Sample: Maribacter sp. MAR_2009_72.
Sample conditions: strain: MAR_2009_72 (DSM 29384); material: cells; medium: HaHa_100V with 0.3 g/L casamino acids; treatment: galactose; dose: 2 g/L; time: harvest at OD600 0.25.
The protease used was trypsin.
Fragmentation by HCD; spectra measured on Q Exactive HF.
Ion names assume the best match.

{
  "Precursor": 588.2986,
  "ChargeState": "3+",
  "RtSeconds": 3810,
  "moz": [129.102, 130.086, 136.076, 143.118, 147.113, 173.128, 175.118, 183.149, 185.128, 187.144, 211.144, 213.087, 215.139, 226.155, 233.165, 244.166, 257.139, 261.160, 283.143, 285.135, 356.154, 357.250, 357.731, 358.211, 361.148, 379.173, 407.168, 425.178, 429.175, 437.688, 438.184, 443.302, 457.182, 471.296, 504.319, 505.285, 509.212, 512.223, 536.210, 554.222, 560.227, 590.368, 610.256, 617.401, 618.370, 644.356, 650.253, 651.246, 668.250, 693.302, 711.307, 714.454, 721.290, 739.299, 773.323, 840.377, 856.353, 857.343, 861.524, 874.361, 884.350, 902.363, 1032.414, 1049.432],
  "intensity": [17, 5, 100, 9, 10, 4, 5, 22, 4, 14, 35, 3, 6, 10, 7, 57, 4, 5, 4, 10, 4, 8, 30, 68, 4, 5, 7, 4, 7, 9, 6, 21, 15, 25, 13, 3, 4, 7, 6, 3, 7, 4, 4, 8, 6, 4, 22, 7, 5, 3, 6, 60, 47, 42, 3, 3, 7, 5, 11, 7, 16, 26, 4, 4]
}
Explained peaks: 129.102 [y1-H2O] | 130.086 [y1-NH3] | 136.076 [imm. Y] | 147.113 [y1] | 183.149 [int PL-CO] | 211.144 [int PL] | 213.087 [b2-H2O] | 226.155 [y2-H2O] | 233.165 [int LF-CO] | 244.166 [y2] | 261.160 [int LF] | 357.250 [y3] | 357.731 [y6++] | 358.211 [int FPL] | 361.148 [b7-H2O++] | 407.168 [b4-H2O] | 425.178 [b4] | 471.296 [int PLFI] | 504.319 [y4] | 505.285 [int FPLF] | 536.210 [b5-H2O] | 554.222 [b5] | 617.401 [y5] | 650.253 [b6-H2O] | 711.307 [a7] | 714.454 [y6] | 721.290 [b7-H2O] | 739.299 [b7] | 861.524 [y7] | 884.350 [b8-H2O] | 902.363 [b8] | 1032.414 [b9-NH3] | 1049.432 [b9]
Best candidate: ETGHENAYFPLFIPK
Reliability: firm, 99%
Calculated monoisotopic mass: 1761.8726 Da | Explained intensity: 77% | Backbone bonds with an ion: 10 of 14 | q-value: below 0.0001 | Order not fixed by the main ion series: E1-H4, N6-A7